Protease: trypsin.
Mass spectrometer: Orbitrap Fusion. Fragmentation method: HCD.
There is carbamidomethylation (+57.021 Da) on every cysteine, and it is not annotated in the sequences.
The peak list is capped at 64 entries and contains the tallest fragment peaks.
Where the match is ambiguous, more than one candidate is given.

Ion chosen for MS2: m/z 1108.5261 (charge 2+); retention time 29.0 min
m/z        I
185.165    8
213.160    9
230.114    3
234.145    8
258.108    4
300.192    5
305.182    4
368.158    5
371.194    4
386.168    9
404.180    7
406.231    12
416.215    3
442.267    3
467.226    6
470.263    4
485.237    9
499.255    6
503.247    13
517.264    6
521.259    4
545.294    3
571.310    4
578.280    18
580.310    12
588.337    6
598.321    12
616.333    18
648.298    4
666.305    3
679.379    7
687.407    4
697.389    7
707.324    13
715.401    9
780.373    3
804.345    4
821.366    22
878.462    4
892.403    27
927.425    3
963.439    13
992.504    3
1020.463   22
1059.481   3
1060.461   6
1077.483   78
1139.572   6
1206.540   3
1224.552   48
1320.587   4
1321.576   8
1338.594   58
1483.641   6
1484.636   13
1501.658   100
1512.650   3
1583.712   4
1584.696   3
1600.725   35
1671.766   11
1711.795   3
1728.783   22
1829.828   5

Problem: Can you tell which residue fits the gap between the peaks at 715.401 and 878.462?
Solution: The observed gap, 163.061, agrees with the residue mass of tyrosine (Y), 163.063.

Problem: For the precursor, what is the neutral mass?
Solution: 2215.038 Da. Working: subtract the proton mass 1.00728 from the m/z, then multiply by 2.

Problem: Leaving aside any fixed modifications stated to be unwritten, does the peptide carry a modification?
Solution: No modification to report.

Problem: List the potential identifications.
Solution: LVSSTGAVYNFGGAANEGDTASK, 99%

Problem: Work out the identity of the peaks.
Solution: 185.165 a2 | 213.160 b2 | 230.114 int(TGA) | 234.145 y2 | 300.192 b3 | 305.182 y3 | 386.168 int(AANE) | 406.231 y4 | 470.263 b5-H2O | 503.247 y5-H2O | 521.259 y5 | 545.294 b6 | 578.280 y6 | 588.337 a7 | 598.321 b7-H2O | 616.333 b7 | 687.407 a8 | 697.389 b8-H2O | 707.324 y7 | 715.401 b8 | 804.345 y8-NH3 | 821.366 y8 | 878.462 b9 | 892.403 y9 | 963.439 y10 | 992.504 b10 | 1020.463 y11 | 1059.481 y12-H2O | 1060.461 y12-NH3 | 1077.483 y12 | 1139.572 b11 | 1206.540 y13-H2O | 1224.552 y13 | 1320.587 y14-H2O | 1321.576 y14-NH3 | 1338.594 y14 | 1483.641 y15-H2O | 1484.636 y15-NH3 | 1501.658 y15 | 1583.712 y16-NH3 | 1600.725 y16 | 1671.766 y17 | 1728.783 y18 | 1829.828 y19